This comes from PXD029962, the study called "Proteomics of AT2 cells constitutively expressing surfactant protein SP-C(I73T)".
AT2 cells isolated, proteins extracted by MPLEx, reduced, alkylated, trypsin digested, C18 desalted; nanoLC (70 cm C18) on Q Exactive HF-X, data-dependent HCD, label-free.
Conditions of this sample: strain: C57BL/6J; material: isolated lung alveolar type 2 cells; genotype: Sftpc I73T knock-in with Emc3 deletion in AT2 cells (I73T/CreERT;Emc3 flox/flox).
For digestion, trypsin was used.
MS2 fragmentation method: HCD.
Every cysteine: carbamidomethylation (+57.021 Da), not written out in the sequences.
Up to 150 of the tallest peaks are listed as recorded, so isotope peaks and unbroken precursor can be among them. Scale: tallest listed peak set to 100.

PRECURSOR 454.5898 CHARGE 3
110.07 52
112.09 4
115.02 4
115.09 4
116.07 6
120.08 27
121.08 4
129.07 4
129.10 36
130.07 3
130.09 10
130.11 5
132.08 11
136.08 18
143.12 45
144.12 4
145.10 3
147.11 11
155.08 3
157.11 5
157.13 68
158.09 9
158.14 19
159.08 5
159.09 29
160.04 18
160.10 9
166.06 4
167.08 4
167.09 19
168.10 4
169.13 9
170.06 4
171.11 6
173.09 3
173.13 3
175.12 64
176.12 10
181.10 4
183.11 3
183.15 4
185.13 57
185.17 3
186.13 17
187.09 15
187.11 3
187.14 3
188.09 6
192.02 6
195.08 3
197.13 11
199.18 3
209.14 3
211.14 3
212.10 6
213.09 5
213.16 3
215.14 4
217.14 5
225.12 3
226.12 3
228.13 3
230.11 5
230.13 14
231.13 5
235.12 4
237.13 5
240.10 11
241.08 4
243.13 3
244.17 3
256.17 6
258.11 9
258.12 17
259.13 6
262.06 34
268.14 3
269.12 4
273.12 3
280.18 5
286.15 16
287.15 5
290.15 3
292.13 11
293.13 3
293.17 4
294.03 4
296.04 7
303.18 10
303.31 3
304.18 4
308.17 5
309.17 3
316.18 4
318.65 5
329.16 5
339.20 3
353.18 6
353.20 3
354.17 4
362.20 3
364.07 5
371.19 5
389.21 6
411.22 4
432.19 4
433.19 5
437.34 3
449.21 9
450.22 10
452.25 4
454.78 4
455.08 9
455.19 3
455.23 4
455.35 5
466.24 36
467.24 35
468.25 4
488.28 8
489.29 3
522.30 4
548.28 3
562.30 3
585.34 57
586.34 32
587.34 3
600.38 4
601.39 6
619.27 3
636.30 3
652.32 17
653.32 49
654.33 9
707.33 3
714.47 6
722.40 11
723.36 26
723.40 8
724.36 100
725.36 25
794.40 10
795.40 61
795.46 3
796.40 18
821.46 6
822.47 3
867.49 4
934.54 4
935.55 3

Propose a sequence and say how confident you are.
AVQELVHPVVDR
Confidence: firm

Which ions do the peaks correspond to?
175.12: y1, 585.34: y5, 110.07: imm(H), 143.12: a2, 586.34: y5 M+1, 722.40: y6, 176.12: y1 M+1, 158.09: y1-NH3, 488.28: y4, 723.40: y6 M+1, 353.18: int QEL-H2O, 171.11: b2, 821.46: y7, 389.21: y3, 157.11: y1-H2O, 371.19: int QEL, 411.22: int PVVD, 112.09: imm(R-NH3), 934.54: y8, 144.12: a2 M+1, 293.17: y5^2, 935.55: y8 M+1, 822.47: y7 M+1, 273.12: y2-NH3, 587.34: y5 M+2, 290.15: y2, 489.29: y4 M+1
Likely also present: LAAWYQR (2+), giving 185.13: b2, 256.17: b3, 303.18: y2, 466.24: y3, 652.32: y4, 723.36: y5, 794.40: y6